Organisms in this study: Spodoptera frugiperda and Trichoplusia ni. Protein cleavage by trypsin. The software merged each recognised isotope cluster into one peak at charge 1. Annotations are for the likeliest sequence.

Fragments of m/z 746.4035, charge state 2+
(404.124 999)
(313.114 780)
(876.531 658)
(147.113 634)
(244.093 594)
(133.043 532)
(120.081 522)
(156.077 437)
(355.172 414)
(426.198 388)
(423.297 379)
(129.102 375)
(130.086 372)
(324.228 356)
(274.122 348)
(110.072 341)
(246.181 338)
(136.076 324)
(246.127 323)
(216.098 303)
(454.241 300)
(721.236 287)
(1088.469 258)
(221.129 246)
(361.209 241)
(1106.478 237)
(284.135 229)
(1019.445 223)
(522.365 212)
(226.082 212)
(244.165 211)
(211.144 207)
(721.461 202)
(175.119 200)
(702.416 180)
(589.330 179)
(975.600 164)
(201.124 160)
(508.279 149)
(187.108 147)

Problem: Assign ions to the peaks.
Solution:
- b3, 404.124
- y9, 876.531
- b2, 244.093
- imm. C(cam), 133.043
- y1, 156.077
- y4, 355.172
- IVPL internal, 423.297
- PLL internal, 324.228
- imm. H, 110.072
- a2, 216.098
- y5, 454.241
- y3, 284.135
- PLLVV internal, 522.365
- b2-H2O, 226.082
- y10, 975.600

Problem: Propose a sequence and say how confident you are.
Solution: NEC(cam)IVPLLVVAGAH, probability 0.99